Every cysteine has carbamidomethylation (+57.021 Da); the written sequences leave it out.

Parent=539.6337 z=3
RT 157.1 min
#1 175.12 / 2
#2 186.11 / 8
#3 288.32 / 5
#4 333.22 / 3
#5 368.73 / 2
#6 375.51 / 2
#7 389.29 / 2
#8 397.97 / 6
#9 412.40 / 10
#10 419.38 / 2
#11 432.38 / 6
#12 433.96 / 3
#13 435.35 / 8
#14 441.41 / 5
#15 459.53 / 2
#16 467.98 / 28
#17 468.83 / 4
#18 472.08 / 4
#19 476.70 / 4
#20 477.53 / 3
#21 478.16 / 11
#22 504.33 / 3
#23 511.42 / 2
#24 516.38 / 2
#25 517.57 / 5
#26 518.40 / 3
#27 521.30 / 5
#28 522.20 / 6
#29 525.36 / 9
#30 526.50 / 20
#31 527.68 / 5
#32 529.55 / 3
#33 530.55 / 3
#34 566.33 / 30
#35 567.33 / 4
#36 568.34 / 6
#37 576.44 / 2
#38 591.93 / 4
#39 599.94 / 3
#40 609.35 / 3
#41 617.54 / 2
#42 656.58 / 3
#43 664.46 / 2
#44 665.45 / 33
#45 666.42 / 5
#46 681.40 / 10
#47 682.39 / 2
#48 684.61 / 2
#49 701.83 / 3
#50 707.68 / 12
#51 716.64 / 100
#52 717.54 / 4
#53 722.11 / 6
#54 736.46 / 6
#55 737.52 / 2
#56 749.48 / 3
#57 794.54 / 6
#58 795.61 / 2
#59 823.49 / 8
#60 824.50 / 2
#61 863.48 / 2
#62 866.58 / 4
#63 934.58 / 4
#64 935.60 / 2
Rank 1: ANPTALLLSAVMM[Oxidation]LR
Conf.: 65%
Competing matches: ANPTALLLSAVM[Oxidation]MLR, 35%
These differ only in where the modification sits.
What each peak is (first sequence): y1 +R = 175.12; y2 +L = 288.32; y3 +M[Oxidation] = 435.35; y4 +M = 566.33; y5 +V = 665.45; y6 +A = 736.46; y7 +S = 823.49; y7 2+ = 412.40; y9 2+ +LL = 525.36; y13 2+ = 716.64; b2 +AN = 186.11; b6 = 568.34; b7 +L = 681.40; b8 +L = 794.54; b9 2+ +S = 441.41; b11 2+ +AV = 526.50; b12 2+ +M = 591.93; y13-H2O 2+ = 707.68; b10-H2O = 934.58; b10-H2O 2+ = 467.98; y4 M+1 = 567.33; y5 M+1 = 666.42; b7 M+1 = 682.39; y6 M+1 = 737.52; b8 M+1 = 795.61; y7 M+1 = 824.50

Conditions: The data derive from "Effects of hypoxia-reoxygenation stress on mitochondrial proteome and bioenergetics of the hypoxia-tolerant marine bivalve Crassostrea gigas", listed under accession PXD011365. Species of origin: Magallana gigas. Proteins were proteolysed with trypsin. Fragmentation mode: CID. The fragment scans are low resolution (about ±0.5 m/z).